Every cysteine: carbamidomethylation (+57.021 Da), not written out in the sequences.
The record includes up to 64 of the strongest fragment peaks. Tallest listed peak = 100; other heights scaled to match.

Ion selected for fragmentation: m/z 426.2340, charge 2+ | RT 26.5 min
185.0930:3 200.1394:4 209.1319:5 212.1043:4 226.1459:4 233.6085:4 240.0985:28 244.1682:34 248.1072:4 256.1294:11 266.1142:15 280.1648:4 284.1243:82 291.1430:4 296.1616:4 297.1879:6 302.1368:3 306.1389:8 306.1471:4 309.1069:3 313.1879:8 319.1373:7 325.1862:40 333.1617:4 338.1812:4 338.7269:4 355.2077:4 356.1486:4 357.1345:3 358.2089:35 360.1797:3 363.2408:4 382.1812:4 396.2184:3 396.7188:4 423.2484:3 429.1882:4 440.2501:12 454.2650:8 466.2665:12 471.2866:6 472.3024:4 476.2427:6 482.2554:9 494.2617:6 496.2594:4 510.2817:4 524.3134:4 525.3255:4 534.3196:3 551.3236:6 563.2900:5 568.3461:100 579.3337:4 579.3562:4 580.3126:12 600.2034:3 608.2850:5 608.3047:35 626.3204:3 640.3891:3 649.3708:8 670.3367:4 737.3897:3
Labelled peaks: -
Top candidate: none found
Neutral mass: 850.453 Da

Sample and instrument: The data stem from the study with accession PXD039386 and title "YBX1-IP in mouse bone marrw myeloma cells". Derived from Mus musculus. Proteins interacting with YBX1 were immunoprecipitated from total lysate of mouse bone marrow myeloma cells using a YBX1 antibody and identified by mass spectrometry. Sample conditions: material: bone marrow myeloma cells; treatment: immunoprecipitation with anti-YBX1 antibody; extract: YBX1 immunoprecipitate, in-gel trypsin digest. Enzyme: trypsin. Precursors were fragmented using CID; instrument: Q Exactive HF.